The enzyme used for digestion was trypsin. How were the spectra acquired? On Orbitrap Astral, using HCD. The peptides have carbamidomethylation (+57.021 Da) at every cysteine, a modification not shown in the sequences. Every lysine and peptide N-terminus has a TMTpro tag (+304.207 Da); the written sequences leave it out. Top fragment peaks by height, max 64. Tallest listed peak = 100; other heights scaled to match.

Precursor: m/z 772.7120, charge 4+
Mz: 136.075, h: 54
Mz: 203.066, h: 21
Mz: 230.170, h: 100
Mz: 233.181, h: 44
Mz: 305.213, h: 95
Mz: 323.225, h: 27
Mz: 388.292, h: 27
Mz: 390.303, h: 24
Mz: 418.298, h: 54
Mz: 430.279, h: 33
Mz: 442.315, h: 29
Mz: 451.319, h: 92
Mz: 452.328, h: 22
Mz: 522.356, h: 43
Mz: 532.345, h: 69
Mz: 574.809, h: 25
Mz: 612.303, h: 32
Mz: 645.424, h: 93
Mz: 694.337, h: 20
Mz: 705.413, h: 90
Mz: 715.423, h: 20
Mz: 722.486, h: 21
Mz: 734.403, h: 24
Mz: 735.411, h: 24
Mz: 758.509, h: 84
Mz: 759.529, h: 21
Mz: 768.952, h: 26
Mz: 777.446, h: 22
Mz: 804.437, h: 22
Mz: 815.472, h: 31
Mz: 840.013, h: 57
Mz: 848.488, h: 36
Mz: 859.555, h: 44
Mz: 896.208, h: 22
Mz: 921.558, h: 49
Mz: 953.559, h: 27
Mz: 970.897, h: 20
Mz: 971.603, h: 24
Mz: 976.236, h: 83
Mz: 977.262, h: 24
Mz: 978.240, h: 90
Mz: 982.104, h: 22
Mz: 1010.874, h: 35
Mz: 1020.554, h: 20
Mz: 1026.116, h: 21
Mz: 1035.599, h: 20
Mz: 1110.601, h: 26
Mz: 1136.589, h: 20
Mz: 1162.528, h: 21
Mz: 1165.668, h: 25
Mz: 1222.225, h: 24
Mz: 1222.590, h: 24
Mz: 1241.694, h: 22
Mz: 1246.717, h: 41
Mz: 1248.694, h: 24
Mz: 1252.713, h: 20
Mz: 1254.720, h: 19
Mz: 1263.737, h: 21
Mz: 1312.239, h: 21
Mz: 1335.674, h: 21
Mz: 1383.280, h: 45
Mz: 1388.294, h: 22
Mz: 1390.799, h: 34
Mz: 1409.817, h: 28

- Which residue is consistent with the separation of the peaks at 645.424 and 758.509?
  Gap 113.085: leucine or isoleucine (L/I), residue mass 113.084.

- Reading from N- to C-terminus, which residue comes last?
  K = lysine.

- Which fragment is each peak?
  {"y1 +K": 451.319, "y2(2+) +K": 442.315, "y7": 1409.817, "y7(2+)": 705.413, "y8(2+) +K": 921.558, "y12(2+)": 1165.668, "y12(3+)": 777.446, "y13(2+) +L": 1222.225, "b1 +L": 418.298, "b2 +N": 532.345, "b3 +L": 645.424, "b4 +L": 758.509, "b5 +T": 859.555, "b8 +CQV": 1246.717, "b9(2+) +K": 840.013, "y10-H2O(2+)": 1026.116, "a1": 390.303, "cleaved tag": 305.213}

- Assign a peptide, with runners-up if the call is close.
  LNLLTCQVKPNAEDKK
Chance of being right: 0.99